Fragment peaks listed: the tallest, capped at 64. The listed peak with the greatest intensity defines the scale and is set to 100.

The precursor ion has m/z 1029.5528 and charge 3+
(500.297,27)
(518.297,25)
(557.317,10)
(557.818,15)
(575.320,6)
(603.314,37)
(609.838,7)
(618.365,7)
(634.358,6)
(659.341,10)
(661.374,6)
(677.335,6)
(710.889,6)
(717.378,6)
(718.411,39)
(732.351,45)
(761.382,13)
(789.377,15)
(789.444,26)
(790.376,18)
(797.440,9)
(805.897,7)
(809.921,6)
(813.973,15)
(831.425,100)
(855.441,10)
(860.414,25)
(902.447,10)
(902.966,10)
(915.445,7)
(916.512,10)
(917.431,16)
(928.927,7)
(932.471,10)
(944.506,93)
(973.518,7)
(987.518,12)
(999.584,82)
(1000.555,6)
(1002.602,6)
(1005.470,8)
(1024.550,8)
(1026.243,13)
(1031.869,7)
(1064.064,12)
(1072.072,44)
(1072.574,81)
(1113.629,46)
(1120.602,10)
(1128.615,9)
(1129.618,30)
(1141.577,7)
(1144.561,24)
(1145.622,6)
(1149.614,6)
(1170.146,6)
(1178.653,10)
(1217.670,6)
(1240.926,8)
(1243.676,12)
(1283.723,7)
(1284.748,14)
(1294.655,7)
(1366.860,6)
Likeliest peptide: AFAEALEVIPYTLAENAGLNPIATVTELR (90%)
Mods: none
Monoisotopic mass: 3085.6336 Da
Precursor mass error: +1.0 ppm
Explained intensity: 59%
Precursor neutral mass: 3085.637 Da
Order taken from the database: A1-L6, P10-A17, G18-L19, P21-I22, T24-V25, T26-R29
Fragment annotation: b8+ = 831.43, b9+ = 944.51, y9+ = 999.58, y20++ iso1 = 1072.57, y10+ = 1113.63, b7+ = 732.35, y20++ = 1072.07, y6+ = 718.41, b6+ = 603.31, y9++ = 500.30, y7+ = 789.44, y4+ = 518.30, a9+ = 916.51, y10++ = 557.32, y21++ = 1128.62, y12+ = 1283.72, a6+ = 575.32

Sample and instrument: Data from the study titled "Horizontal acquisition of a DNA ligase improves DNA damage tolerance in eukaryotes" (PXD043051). Material from Adineta vaga was analysed. Recorded for this sample: material: whole animal soluble protein extract. The proteins underwent trypsin digestion. The peptides were measured on timsTOF Pro.